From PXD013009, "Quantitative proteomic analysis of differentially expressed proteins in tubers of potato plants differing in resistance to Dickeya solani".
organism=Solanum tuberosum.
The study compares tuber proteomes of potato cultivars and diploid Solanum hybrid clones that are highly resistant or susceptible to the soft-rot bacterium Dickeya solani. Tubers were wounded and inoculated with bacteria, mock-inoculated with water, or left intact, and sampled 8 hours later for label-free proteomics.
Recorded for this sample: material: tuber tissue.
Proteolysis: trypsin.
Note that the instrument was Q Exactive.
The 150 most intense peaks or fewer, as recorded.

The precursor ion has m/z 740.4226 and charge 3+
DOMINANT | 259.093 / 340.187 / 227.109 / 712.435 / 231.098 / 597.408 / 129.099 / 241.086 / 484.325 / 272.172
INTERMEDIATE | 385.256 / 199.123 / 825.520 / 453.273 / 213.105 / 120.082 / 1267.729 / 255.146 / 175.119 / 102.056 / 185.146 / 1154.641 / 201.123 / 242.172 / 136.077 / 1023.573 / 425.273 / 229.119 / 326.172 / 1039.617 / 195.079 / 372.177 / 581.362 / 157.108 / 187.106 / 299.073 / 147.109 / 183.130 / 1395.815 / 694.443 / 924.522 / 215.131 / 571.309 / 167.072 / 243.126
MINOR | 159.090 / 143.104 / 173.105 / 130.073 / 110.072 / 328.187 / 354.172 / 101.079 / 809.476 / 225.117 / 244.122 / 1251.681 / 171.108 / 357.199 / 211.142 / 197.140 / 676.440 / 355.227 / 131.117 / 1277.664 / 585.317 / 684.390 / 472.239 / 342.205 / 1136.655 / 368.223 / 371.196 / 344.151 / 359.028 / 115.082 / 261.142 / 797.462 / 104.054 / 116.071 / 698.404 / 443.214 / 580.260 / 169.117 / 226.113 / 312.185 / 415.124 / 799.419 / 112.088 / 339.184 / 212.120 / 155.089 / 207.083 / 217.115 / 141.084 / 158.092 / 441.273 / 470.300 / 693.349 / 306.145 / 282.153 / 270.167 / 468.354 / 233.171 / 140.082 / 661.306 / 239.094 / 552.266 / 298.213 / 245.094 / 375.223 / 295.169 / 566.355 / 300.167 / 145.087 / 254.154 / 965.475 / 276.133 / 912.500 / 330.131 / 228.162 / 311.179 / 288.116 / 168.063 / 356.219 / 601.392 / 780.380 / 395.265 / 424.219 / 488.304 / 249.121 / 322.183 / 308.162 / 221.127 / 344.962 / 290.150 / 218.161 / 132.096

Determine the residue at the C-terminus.
It is arginine (R).

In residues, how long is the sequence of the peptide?
19 residues in total.

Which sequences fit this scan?
EEIPELLKLDDVIDLVIPR
ID confidence: near certain, 99%

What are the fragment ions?
175.119 is y1, 272.172 is y2, 385.256 is y3, 484.325 is y4, 597.408 is y5, 712.435 is y6, 825.520 is y7, 1039.617 is y9, 1154.641 is y10, 1267.729 is y11, 1395.815 is y12, 259.093 is b2, 372.177 is b3, 157.108 is y1-H2O, 158.092 is y1-NH3, 255.146 is y2-NH3, 580.260 is b5-H2O, 693.349 is b6-H2O, 1277.664 is b11-H2O, 102.056 is a1, 231.098 is a2, 201.123 is int(LD-CO), 211.142 is int(IP), 229.119 is int(LD), 328.187 is int(DVI), 330.131 is int(DDV), 340.187 is int(EIP), 342.205 is int(IDL), 356.219 is int(ELL), 441.273 is int(VIDL), 443.214 is int(LDDV), 453.273 is int(IPEL), 468.354 is int(LLKL), 470.300 is int(LKLD), 472.239 is int(KLDD), 581.362 is int(PELLK), 112.088 is R-NH3 immonium

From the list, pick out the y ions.
y1, y2, y3, y4, y5, y6, y7, y9, y10, y11 and y12.